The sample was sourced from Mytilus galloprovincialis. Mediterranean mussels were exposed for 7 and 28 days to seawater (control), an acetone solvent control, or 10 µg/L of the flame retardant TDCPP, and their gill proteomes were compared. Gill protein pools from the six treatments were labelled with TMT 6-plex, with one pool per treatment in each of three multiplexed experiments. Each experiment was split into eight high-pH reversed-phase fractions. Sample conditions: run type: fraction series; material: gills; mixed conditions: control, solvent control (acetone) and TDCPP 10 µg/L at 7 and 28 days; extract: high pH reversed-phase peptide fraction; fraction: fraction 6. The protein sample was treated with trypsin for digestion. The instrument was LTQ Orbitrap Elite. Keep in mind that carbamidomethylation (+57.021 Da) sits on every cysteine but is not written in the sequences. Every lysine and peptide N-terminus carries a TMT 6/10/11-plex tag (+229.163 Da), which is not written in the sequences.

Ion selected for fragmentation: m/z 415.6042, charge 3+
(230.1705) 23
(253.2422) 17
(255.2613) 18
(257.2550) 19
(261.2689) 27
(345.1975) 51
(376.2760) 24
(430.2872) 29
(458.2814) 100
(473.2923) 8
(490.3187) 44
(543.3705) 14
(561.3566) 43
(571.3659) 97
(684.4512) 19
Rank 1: DILLANK, probability 99%
PTMs: only the fixed ones; Molecular formula: C51[13C]8H103N11[15N]2O15; Theoretical neutral mass: 1243.7906 Da; Precursor error: +0.2 ppm; Cleavages seen: 6 of 6; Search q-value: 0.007
Peak labels:
* 230.1705 = cleaved tag
* 345.1975 = b1+
* 376.2760 = y1+
* 430.2872 = a2+
* 458.2814 = b2+
* 473.2923 = y2-NH3+
* 490.3187 = y2+
* 543.3705 = a3+
* 561.3566 = y3+
* 571.3659 = b3+
* 684.4512 = b4+